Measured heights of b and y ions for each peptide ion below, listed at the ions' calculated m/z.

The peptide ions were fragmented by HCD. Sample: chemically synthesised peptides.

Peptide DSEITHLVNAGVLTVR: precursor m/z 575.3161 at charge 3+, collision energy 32
175.1190 = 13 [y1]
203.0663 = 14 [b2]
244.6632 = 5 [y4 2+]
274.1874 = 9 [y2]
294.1974 = 3 [y5 2+]
332.1089 = 9 [b3]
375.2350 = 40 [y3]
445.1929 = 2 [b4]
448.2296 = 2 [b8 2+]
488.3191 = 100 [y4]
505.2511 = 5 [b9 2+]
540.7697 = 5 [b10 2+]
569.2804 = 4 [b11 2+]
587.3875 = 22 [y5]
589.8538 = 13 [y11 2+]
640.3777 = 19 [y12 2+]
644.4090 = 65 [y6]
683.2995 = 13 [b6]
696.9197 = 10 [y13 2+]
715.4461 = 26 [y7]
761.4410 = 19 [y14 2+]
796.3835 = 25 [b7]
829.4890 = 44 [y8]
895.4520 = 20 [b8]
928.5574 = 18 [y9]
1009.4949 = 12 [b9]
1041.6415 = 13 [y10]
1080.5320 = 6 [b10]
1137.5535 = 24 [b11]
1236.6219 = 5 [b12]

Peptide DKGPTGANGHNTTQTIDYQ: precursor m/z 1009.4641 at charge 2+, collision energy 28
147.0764 = 18 [y1]
244.1292 = 6 [b2]
301.1506 = 3 [b3]
310.1397 = 22 [y2]
425.1667 = 9 [y3]
499.2511 = 4 [b5]
538.2507 = 7 [y4]
556.2725 = 3 [b6]
626.2892 = 3 [b13 2+]
627.3097 = 6 [b7]
639.2985 = 5 [y5]
690.3185 = 14 [b14 2+]
731.8315 = 38 [y13 2+]
740.8424 = 29 [b15 2+]
741.3526 = 11 [b8]
767.3570 = 4 [y6]
797.3844 = 31 [b16 2+]
798.3741 = 3 [b9]
854.8979 = 100 [b17 2+]
859.3925 = 3 [y16 2+]
887.9032 = 5 [y17 2+]
935.4330 = 9 [b10]
936.4296 = 36 [b18 2+]
951.9507 = 7 [y18 2+]
1049.4760 = 9 [b11]
1150.5236 = 6 [b12]
1251.5713 = 3 [b13]

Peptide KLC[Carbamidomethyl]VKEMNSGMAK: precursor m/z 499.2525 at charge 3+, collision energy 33
147.1128 = 91 [y1]
218.1499 = 66 [y2]
242.1863 = 16 [b2]
349.1904 = 16 [y3]
379.7151 = 12 [b6 2+]
402.2169 = 12 [b3]
406.2119 = 37 [y4]
445.2354 = 9 [b7 2+]
493.2439 = 75 [y5]
498.2361 = 31 [y9 2+]
501.2854 = 37 [b4]
545.7728 = 3 [b9 2+]
547.7703 = 19 [y10 2+]
574.2836 = 9 [b10 2+]
607.2868 = 69 [y6]
627.7856 = 100 [y11 2+]
629.3803 = 12 [b5]
639.8038 = 6 [b11 2+]
675.3223 = 12 [b12 2+]
684.3276 = 81 [y12 2+]
738.3273 = 56 [y7]
758.4229 = 6 [b6]
867.3699 = 56 [y8]
995.4648 = 31 [y9]
1094.5333 = 16 [y10]
1147.5598 = 3 [b10]